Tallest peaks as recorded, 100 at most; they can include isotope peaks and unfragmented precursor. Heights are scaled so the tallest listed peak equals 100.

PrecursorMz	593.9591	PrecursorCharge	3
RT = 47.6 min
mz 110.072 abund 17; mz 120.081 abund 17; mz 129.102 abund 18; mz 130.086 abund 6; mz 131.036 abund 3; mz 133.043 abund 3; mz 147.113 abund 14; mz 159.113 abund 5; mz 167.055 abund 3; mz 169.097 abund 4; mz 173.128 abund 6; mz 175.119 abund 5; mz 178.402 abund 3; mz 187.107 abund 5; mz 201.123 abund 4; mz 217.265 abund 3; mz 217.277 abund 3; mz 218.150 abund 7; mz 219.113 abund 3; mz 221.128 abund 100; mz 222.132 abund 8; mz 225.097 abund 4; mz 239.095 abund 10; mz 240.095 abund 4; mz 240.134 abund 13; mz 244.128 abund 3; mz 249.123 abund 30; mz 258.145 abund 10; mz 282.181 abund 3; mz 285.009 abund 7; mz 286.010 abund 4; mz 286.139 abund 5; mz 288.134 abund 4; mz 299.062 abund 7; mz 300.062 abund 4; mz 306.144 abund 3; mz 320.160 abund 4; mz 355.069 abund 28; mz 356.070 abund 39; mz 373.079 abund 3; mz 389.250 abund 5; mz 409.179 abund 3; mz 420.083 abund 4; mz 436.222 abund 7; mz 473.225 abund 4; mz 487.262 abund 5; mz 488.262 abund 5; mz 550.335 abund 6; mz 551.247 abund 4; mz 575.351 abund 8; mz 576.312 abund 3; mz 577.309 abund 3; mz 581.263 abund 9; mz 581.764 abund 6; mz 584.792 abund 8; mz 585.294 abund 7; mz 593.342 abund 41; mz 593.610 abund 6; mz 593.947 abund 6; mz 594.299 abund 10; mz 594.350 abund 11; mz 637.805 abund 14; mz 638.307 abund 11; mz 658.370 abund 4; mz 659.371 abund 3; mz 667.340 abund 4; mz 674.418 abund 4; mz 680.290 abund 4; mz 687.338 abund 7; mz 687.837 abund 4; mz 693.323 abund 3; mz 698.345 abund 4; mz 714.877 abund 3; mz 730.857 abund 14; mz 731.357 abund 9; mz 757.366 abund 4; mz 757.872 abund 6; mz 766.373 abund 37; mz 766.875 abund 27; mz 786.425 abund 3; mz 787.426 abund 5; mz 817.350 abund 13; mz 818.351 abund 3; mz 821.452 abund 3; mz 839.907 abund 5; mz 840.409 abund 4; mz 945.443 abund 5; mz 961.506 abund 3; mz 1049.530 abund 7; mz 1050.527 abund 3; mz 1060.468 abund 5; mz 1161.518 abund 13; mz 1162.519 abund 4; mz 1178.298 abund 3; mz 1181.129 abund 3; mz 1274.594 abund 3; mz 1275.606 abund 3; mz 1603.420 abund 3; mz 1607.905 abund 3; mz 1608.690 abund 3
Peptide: TFASVITDKHEDSMAK
Conf.: near certain
Other candidates: none close
Chemical formula: C76H122N20O27S
Calculated monoisotopic mass: 1778.8509 Da
Intensity explained: 60%
Bonds covered: 14 of 15
Observed mass: 1778.855 Da
Labelled peaks:
- 147.113: y1
- 218.150: y2
- 436.222: y4
- 551.247: y5
- 680.290: y6
- 817.350: y7
- 409.179: y7^2+
- 945.443: y8
- 473.225: y8^2+
- 1060.468: y9
- 1161.518: y10
- 581.263: y10^2+
- 1274.594: y11
- 637.805: y11^2+
- 687.338: y12^2+
- 730.857: y13^2+
- 766.373: y14^2+
- 839.907: y15^2+
- 249.123: b2
- 320.160: b3
- 129.102: y1-18
- 130.086: y1-17
- 201.123: y2-17
- 757.366: y14-18^2+
- 221.128: a2
- 159.113: internal SV-28
- 169.097: internal SV-18
- 187.107: internal SV
- 219.113: internal FA
- 240.134: internal ASV-18
- 244.128: internal DK
- 258.145: internal ASV
- 288.134: internal FAS-18
- 306.144: internal FAS
- 110.072: Imm-H
- 120.081: Imm-F
- 222.132: a2 13C
- 581.764: y10^2+ 13C
- 638.307: y11^2+ 13C
- 687.837: y12^2+ 13C
- 731.357: y13^2+ 13C
- 757.872: y14-18^2+ 13C
- 766.875: y14^2+ 13C
- 818.351: y7 13C
- 840.409: y15^2+ 13C
- 1162.519: y10 13C
- 1275.606: y11 13C

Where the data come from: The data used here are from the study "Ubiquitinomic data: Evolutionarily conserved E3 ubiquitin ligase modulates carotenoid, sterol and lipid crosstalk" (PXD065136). The sample was prepared from Phaffia rhodozyma. Conditions of this sample: strain: CBS 6938; material: cells; time: 12 h culture; extract: K-ε-GG ubiquitin remnant peptide enrichment. The digestion used trypsin. MS instrument: Q Exactive HF-X | fragmentation: HCD.